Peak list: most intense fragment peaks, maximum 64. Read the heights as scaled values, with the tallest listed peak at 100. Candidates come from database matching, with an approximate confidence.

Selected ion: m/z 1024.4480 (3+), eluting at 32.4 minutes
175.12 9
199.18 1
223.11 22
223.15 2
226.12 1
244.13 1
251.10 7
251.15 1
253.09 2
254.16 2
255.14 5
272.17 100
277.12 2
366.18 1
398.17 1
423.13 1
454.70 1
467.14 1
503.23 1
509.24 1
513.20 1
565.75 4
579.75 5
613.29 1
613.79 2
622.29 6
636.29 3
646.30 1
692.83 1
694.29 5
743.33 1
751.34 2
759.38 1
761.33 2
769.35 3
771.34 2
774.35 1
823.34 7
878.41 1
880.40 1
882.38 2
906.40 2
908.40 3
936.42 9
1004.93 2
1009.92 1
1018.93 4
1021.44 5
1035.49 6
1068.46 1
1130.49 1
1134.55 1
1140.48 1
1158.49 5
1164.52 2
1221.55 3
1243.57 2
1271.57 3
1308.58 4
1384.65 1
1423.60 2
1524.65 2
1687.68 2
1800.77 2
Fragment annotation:
y1: 175.12
a2: 223.11
internal HI-CO: 223.15
internal DK: 244.13
b2: 251.10
internal HI: 251.15
internal HD: 253.09
y2-H2O: 254.16
y2-NH3: 255.14
y2: 272.17
internal IM[+31.9898]: 277.12
internal DHI: 366.18
b3: 398.17
internal FC[+57.0215]D: 423.13
internal M[+31.9898]TDS: 467.14
internal HDHI: 503.23
y8-H2O^2: 509.24
b4: 513.20
b9^2: 579.75
b10^2: 636.29
b11^2: 692.83
y5: 694.29
b6-H2O: 751.34
b6: 769.35
b12^2: 774.35
y6: 823.34
a7: 878.41
b14^2: 882.38
b7: 906.40
y7: 936.42
b17-H2O^2: 1009.92
b17^2: 1018.93
b8: 1021.44
y8: 1035.49
b18^2: 1068.46
a9: 1130.49
b9-H2O: 1140.48
b9: 1158.49
y9: 1164.52
y10: 1221.55
a10: 1243.57
b10: 1271.57
y11: 1308.58
b11: 1384.65
y12: 1423.60
y13: 1524.65
y14: 1687.68
y15: 1800.77
Proposed peptide: SYFDKQHDHIIM[+31.9898]TDSGEVIEFC[+57.0215]DPR
Assignment confidence: 90%
Molecular formula: C132H195N35O46S2; Theoretical neutral mass: 3070.3437 Da; Backbone bonds with an ion: 20 of 24; Protein: Ferric uptake regulation protein (Fjoh_2222, A5FHR4); Protein positions: 97-121; Protein's organism: Flavobacterium johnsoniae; Measured neutral mass: 3070.322 Da; Residues the ladder does not order: S1-Y2, K5-Q6, F21-D23

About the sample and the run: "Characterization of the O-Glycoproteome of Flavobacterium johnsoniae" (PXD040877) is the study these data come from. The sample analysed here came from Flavobacterium johnsoniae UW101. Recorded for this sample: strain: UW101; material: soluble fraction; extract: SDS-PAGE gel bands, trypsin digest. Protein cleavage by trypsin. Instrument = Orbitrap Fusion Lumos.